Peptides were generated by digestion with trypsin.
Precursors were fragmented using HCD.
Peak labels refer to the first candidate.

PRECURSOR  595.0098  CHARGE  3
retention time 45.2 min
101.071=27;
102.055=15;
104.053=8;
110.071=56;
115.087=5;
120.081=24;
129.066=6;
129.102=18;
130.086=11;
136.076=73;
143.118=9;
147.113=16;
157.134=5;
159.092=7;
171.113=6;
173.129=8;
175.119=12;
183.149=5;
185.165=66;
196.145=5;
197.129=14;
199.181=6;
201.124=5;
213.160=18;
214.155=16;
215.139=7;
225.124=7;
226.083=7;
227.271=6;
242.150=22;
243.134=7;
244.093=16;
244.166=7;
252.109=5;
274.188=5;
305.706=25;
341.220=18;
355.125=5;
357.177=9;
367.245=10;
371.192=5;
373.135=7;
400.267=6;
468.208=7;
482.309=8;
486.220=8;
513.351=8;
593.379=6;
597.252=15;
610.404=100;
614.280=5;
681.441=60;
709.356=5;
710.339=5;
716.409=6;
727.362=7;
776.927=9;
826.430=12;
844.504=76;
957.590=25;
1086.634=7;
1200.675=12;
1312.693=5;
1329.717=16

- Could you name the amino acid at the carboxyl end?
  It is lysine (K).

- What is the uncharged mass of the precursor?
  1782.008 Da; that is (m/z − 1.00728) times 3.

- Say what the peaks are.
  y1: 147.113
y2: 244.166
y3: 400.267
y4: 513.351
y5: 610.404
y5^2+: 305.706
y6: 681.441
y7: 844.504
y8: 957.590
y9: 1086.634
y10: 1200.675
y11: 1329.717
b2: 213.160
b3: 341.220
b7: 826.430
y1-H2O: 129.102
y1-NH3: 130.086
y5-NH3: 593.379
y11-NH3: 1312.693
y13-H2O^2+: 776.927
a2: 185.165
LQ-CO internal: 214.155
IE-CO internal: 215.139
IE-H2O internal: 225.124
EN-H2O internal: 226.083
LQ internal: 242.150
IE internal: 243.134
EN internal: 244.093
ENE-H2O internal: 355.125
IEN internal: 357.177
PIR internal: 367.245
QIE internal: 371.192
ENE internal: 373.135
IENE internal: 486.220
Imm-Q: 101.071
Imm-E: 102.055
Imm-Y: 136.076

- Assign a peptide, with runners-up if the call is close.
  VLQIENELYAPIRPK
Confidence: almost certain